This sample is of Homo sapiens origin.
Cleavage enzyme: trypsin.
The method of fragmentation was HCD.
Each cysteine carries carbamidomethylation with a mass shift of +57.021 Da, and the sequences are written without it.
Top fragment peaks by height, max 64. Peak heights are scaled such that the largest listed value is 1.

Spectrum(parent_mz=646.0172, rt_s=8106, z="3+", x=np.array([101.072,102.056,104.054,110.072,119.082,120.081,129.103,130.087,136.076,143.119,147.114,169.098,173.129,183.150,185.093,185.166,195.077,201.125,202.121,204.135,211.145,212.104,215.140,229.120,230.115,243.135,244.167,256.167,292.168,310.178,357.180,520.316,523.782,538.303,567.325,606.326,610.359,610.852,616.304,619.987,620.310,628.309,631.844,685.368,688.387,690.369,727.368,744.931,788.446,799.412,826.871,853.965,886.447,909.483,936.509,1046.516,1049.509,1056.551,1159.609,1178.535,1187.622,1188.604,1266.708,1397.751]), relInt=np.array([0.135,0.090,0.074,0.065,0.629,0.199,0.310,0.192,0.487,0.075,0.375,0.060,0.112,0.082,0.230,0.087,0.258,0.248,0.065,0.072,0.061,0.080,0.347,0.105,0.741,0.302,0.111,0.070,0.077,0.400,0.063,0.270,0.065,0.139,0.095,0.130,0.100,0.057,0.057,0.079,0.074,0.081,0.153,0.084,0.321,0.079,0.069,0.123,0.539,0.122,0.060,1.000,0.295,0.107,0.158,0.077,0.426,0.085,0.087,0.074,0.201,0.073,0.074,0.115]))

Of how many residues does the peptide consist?
Peptide length = 16 residues.

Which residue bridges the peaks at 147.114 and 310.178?
That is a gap of 163.064, so it matches tyrosine (Y) (residue mass 163.063).

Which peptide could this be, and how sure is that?
1. TQMSILEQRESLPIYK, 0.99

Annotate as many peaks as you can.
853.965 (y14++), 230.115 (b2), 788.446 (y13++), 136.076 (Imm-Y), 310.178 (y2), 147.114 (y1), 215.140 (int(LE-CO)), 688.387 (y11++), 129.103 (y1-H2O), 243.135 (int(LE)), 520.316 (y4), 201.125 (int(SI)), 130.087 (y1-NH3), 631.844 (y10++), 101.072 (Imm-Q), 744.931 (y12++), 173.129 (int(SI-CO)), 909.483 (y15-NH3++), 567.325 (y9++), 102.056 (Imm-E), 183.150 (int(LP-CO)), 212.104 (b2-H2O), 292.168 (y2-H2O), 104.054 (Imm-M), 202.121 (a2), 211.145 (int(LP))

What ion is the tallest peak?
At m/z 853.965 the ion is y14++, which denotes the last 14 residues (MSILEQRESLPIYK), charge 2+.

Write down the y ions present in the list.
y1, y2, y4, y9, y10, y11, y12, y13 and y14.

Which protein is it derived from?
ATP-dependent RNA helicase DHX8 (DHX8, Q14562), residues 554 to 569.